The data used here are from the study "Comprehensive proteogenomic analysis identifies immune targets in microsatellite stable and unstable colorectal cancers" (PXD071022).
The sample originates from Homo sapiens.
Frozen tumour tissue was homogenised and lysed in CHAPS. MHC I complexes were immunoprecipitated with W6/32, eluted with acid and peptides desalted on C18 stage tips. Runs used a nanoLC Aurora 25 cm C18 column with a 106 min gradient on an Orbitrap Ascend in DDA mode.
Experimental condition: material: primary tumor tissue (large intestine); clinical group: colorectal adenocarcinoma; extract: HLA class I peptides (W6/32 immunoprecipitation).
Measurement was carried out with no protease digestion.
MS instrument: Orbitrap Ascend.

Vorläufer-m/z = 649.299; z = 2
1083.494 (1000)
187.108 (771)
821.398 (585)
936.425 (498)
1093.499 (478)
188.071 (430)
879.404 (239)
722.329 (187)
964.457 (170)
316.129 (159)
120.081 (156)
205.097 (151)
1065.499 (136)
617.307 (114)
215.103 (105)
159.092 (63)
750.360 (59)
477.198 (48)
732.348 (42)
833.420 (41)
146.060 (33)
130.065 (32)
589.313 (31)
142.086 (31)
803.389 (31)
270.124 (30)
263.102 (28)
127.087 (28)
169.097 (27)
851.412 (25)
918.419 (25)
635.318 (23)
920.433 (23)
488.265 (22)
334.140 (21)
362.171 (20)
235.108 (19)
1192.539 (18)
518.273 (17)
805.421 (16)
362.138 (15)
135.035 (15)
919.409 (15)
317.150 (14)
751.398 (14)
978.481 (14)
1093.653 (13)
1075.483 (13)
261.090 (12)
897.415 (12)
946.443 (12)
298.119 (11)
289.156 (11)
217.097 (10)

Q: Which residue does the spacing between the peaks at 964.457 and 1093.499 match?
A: The residue matching the gap of 129.042 is glutamate (E), residue mass 129.043.

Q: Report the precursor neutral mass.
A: It is 1296.583 Da, since (m/z − 1.00728) × 2 gives that value.

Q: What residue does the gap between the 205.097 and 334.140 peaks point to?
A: Taking the difference yields 129.043, in agreement with glutamate (E), residue mass 129.043.

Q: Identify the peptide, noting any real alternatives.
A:
1. DVFDVRTMEW (99%)

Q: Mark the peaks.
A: {"imm F": 120.081, "imm W": 159.092, "a2": 187.108, "y1": 205.097, "b2": 215.103, "FD-CO internal": 235.108, "ME internal": 261.090, "FD internal": 263.102, "y2-H2O": 316.129, "y2": 334.140, "TME internal": 362.138, "b3": 362.171, "b4": 477.198, "VRTM internal": 488.265, "FDVR internal": 518.273, "y5": 722.329, "y6-H2O": 803.389, "a7": 805.421, "y6": 821.398, "b7": 833.420, "y7-H2O": 918.419, "y7": 936.425, "b8-H2O": 946.443, "b8": 964.457, "a9": 1065.499, "b9-H2O": 1075.483, "y8": 1083.494, "b9": 1093.499}

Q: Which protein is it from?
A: Serine/threonine-protein kinase MRCK beta (CDC42BPB, Q9Y5S2), residues 1485 to 1494.